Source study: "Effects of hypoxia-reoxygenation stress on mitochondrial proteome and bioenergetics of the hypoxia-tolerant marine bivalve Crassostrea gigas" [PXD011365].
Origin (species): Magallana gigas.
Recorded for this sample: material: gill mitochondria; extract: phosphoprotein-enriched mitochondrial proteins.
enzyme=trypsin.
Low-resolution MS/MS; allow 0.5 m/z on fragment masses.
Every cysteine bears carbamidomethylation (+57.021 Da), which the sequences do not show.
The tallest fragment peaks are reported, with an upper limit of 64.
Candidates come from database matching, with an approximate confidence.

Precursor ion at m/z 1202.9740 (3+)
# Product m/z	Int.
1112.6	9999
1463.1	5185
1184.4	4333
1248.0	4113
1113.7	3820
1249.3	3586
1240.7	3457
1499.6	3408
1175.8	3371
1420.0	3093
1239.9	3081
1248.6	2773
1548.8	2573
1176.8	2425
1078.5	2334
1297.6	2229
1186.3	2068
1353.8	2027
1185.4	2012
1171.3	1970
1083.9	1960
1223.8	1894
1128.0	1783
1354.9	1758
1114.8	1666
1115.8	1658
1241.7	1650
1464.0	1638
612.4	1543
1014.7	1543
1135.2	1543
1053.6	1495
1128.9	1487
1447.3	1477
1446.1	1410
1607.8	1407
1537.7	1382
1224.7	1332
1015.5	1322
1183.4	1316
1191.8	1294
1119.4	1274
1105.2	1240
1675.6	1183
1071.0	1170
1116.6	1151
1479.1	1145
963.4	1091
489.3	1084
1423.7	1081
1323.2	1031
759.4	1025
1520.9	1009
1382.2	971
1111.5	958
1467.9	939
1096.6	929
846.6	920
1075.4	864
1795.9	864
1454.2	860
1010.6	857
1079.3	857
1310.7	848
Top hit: YVIHVASPFPTQTPKEESELIQPAVEGTQAVLK - 90%
Mods: none | Calculated mass: 3605.8981 Da | Mass error: +0.6 ppm | Intensity explained: 44% | Backbone bonds with an ion: 11 of 32 | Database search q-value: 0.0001 | Measured neutral mass: 3605.900 Da | Order taken from the database: Y1-V5, S7-F9, T11-E16, S18-E19, P23-E26, G27-K33
Annotation:
1112.6  y11
1463.1  y27²⁺
1184.4  b21²⁺
1248.0  b22²⁺
1113.7  y11 13C
1240.7  y12
1297.6  y24²⁺
1353.8  y13
1083.9  y20²⁺ or b30³⁺
1128.0  b20²⁺
1354.9  y13 13C
1241.7  y12 13C
612.4  b5
1014.7  b9
1446.1  b26²⁺
1071.0  b19²⁺
963.4  b17²⁺
1423.7  b13-H2O
1323.2  b24-H2O²⁺
1520.9  b14-H2O
1111.5  b10
1795.9  b16